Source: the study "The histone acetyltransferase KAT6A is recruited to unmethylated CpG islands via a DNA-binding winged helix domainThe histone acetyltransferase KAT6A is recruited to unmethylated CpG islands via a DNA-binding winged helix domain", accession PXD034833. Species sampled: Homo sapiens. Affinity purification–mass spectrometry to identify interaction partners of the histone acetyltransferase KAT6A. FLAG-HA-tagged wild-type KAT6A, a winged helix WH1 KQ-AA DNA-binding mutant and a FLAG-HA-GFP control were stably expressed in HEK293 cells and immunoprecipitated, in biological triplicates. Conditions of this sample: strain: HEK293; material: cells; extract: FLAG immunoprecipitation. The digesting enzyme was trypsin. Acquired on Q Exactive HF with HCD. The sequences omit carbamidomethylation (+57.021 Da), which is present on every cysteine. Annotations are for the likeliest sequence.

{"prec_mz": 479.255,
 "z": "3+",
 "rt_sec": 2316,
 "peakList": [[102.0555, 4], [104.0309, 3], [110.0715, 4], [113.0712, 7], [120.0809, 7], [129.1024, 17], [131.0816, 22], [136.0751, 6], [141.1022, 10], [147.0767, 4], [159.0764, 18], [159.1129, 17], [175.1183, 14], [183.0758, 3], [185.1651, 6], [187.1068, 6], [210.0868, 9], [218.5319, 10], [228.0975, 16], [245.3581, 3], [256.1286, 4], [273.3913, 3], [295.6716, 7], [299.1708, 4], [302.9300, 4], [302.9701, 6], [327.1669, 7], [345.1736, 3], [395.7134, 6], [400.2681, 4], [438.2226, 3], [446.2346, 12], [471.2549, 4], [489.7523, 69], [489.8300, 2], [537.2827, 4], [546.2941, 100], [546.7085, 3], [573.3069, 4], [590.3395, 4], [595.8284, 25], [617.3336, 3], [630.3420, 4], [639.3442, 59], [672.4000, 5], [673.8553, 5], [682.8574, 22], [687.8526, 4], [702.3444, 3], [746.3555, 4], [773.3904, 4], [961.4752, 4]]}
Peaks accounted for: {"y(1)": 175.1183, "y(5)": 590.3395, "y(5)++": 295.6716, "y(7)++": 395.7134, "y(8)++": 446.2346, "y(9)++": 489.7523, "y(10)++": 546.2941, "y(11)++": 595.8284, "y(12)++": 639.3442, "y(13)++": 682.8574, "b(2)": 159.0764, "b(4)": 345.1736, "y(5)-NH3": 573.3069, "y(6)-NH3": 702.3444, "y(7)-NH3": 773.3904, "y(9)-NH3": 961.4752, "y(10)-H2O++": 537.2827, "y(12)-H2O++": 630.3420, "y(13)-H2O++": 673.8553, "b(3)-H2O": 228.0975, "b(4)-H2O": 327.1669, "a(2)": 131.0816, "SV-CO internal": 159.1129, "SV internal": 187.1068, "imm. E": 102.0555}
ID: ASSVISTAEGTTRR
Confidence: 99%
PTMs: none | Elemental formula: C57H102N20O23 | Cleavages seen: 9 of 13 | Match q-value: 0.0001 | Protein's organism: Homo sapiens | Stretches of unproven order: A8-E9, G10-R13